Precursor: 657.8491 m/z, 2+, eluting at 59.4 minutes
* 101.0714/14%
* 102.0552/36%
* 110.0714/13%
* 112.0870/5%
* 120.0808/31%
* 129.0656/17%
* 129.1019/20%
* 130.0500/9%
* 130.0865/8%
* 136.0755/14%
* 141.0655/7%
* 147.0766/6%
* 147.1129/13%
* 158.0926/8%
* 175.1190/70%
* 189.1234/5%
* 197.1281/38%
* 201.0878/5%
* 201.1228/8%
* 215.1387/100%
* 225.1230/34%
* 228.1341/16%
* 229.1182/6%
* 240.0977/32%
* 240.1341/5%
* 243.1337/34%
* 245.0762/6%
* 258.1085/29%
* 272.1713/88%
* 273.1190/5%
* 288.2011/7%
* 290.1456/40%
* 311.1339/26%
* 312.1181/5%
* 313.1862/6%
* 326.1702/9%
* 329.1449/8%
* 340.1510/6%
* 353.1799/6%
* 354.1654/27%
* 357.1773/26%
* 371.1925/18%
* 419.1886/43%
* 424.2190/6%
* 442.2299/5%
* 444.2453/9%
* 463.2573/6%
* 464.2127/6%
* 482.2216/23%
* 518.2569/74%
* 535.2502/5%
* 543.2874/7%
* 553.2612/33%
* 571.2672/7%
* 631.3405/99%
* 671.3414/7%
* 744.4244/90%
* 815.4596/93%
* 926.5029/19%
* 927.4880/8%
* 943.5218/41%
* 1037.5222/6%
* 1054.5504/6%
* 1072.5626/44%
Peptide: ELEQALLVEDR 0.99
Elemental formula: C56H95N15O21
Precursor error: +0.7 ppm
Matched intensity: 72%
Backbone bonds with an ion: 9 of 10
Measured neutral mass: 1313.684 Da
Order not fixed by the main ion series: E1-L2
Identified fragments:
- 101.0714: immonium Q
- 102.0552: a1
- 112.0870: immonium R-NH3
- 158.0926: y1-NH3
- 175.1190: y1
- 201.1228: internal-VE-CO
- 215.1387: a2
- 225.1230: b2-H2O
- 229.1182: internal-VE
- 240.0977: internal-EQ-H2O
- 243.1337: b2
- 245.0762: internal-ED
- 258.1085: internal-EQ
- 273.1190: y2-NH3
- 290.1456: y2
- 311.1339: internal-EQA-H2O
- 313.1862: internal-QAL
- 329.1449: internal-EQA
- 353.1799: internal-LEQ-H2O
- 354.1654: b3-H2O
- 371.1925: internal-LEQ
- 419.1886: y3
- 442.2299: internal-LEQA
- 463.2573: y8-H2O^2+
- 482.2216: b4-H2O
- 518.2569: y4
- 553.2612: b5-H2O
- 571.2672: b5
- 631.3405: y5
- 744.4244: y6
- 815.4596: y7
- 943.5218: y8
- 1054.5504: y9-H2O
- 1072.5626: y9

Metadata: The sample was taken from Homo sapiens. enzyme=trypsin. Data were collected with HCD fragmentation on Q Exactive Plus.